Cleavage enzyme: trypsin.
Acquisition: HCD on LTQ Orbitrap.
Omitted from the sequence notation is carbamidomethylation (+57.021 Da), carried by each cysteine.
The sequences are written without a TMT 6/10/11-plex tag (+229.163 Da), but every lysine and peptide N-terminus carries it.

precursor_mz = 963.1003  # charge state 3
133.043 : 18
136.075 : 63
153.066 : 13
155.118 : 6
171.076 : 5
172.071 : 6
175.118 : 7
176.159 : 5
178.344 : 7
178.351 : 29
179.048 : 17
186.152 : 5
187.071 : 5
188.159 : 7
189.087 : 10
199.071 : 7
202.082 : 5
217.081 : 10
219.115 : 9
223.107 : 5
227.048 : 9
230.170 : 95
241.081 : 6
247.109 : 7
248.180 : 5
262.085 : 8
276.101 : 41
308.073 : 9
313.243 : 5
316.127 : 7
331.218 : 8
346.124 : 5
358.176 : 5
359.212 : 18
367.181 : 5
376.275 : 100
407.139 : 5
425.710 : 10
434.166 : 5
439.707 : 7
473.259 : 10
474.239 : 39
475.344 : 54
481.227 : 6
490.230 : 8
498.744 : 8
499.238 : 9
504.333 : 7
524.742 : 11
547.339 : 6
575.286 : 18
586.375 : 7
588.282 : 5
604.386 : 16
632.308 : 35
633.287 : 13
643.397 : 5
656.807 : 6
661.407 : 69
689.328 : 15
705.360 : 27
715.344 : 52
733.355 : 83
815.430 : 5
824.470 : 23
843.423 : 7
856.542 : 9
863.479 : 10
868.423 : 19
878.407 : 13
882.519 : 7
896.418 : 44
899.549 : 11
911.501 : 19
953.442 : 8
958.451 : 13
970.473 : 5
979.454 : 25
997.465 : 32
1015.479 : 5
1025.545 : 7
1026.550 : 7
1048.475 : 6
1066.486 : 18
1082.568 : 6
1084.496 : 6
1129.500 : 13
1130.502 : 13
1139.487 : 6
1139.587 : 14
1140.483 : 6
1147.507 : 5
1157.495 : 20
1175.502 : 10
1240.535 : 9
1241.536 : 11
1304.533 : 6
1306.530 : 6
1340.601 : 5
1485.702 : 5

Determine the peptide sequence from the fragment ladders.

The precursor, m/z 963.1003 with charge state 3+, has neutral mass 2886.279 Da.

y series (read from the C-terminus; start 19.018, water plus a proton):
y1 376.275: +357.257 = K(+229.16)
y2 475.344: +99.069 = V
y3 604.386: +129.042 = E
y4 661.407: +57.021 = G
y5 824.470: +163.063 = Y
y6 911.501: +87.031 = S
y7 1025.545: +114.044 = N
y8 1082.568: +57.023 = G
y9 1139.587: +57.019 = G
Last y ion to MH+: 1747.70 = an unread stretch

Beginning at a proton (1.007), read the b ions from the N-terminus:
b1 359.212: +358.205 = E with the terminal +229.16
b2 474.239: +115.027 = D
b3 575.286: +101.047 = T
b4 632.308: +57.022 = G
b5 733.355: +101.047 = T
b6 896.418: +163.063 = Y
b7 997.465: +101.047 = T
b8 1157.495: +160.030 = C(+57.02)
b9 1304.533: +147.038 = M(+15.99)

Joining the ladders at b 1304.533 and y 1139.587: 444.17 = an unread stretch

From these steps alone: EDTGTYTCM[+15.9949][444.17]GGNSYGEVK.

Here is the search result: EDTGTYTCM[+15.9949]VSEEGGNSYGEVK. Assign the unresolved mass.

444.17 Da is VSEE, whose residues add up to 444.186.
Its calculated mass is 2886.294 Da, and the precursor gives 2886.279.

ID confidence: almost certain, 99%
Peak assignments:
133.043 → C(cam) immonium
136.075 → Y immonium
172.071 → internal GN
187.071 → internal EG
189.087 → internal DT-CO
199.071 → internal DT-H2O
202.082 → internal NS
217.081 → internal DT
219.115 → internal M[+15.9949]V-CO
230.170 → intact tag
247.109 → internal M[+15.9949]V
262.085 → internal TC
308.073 → internal CM[+15.9949]
316.127 → internal GGNS
331.218 → a1
346.124 → internal SEE
359.212 → b1
376.275 → y1
407.139 → internal CM[+15.9949]V
474.239 → b2
475.344 → y2
575.286 → b3
586.375 → y3-H2O
604.386 → y3
632.308 → b4
643.397 → y4-H2O
661.407 → y4
705.360 → a5
715.344 → b5-H2O
733.355 → b5
824.470 → y5
868.423 → a6
878.407 → b6-H2O
896.418 → b6
911.501 → y6
979.454 → b7-H2O
997.465 → b7
1025.545 → y7
1026.550 → y7 isotope
1082.568 → y8
1129.500 → a8
1130.502 → a8 isotope
1139.487 → b8-H2O
1139.587 → y9
1140.483 → b8-H2O isotope
1157.495 → b8
1240.535 → b9-CH4SO
1241.536 → b9-CH4SO isotope
1304.533 → b9